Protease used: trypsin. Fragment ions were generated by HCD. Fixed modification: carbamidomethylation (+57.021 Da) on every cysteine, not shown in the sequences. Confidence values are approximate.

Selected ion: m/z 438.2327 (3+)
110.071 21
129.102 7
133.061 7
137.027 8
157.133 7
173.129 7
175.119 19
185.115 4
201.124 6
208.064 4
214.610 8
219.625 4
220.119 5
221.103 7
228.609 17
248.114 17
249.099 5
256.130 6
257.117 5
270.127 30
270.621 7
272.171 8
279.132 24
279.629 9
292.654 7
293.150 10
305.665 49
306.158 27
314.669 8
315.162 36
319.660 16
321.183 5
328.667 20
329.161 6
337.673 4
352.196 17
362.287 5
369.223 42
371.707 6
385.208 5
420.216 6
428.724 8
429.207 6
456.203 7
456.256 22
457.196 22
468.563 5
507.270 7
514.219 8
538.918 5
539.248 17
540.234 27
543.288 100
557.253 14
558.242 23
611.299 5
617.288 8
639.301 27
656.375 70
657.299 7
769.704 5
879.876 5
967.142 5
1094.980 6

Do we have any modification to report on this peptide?
Reportable modification: yes; cyclisation to pyroglutamate on the N-terminus.

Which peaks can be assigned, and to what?
mz,ion
543.29,y5
656.38,y6
369.22,y3
540.23,b5-H2O
639.30,b6-H2O
558.24,b5
457.20,b4
456.26,y4
110.07,H immonium
175.12,y1
352.20,y3-NH3
279.63,b5 2+
272.17,y2
221.10,a2
173.13,TV-CO internal
657.30,b6
270.62,b5-H2O 2+
329.16,b6 2+
201.12,TV internal
420.22,b8-H2O 2+
220.12,y4-NH3 2+
385.21,LSSP internal
249.10,b2
185.12,y3 2+
219.63,y4-H2O 2+

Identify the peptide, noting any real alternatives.
(pyro)-QHAHTVLSSPPR
Match confidence: very likely
Competing matches: none close

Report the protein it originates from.
Zinc finger protein 704 (ZNF704, Q6ZNC4), residues 359 to 370.

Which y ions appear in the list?
y1, y2, y3, y4, y5 and y6.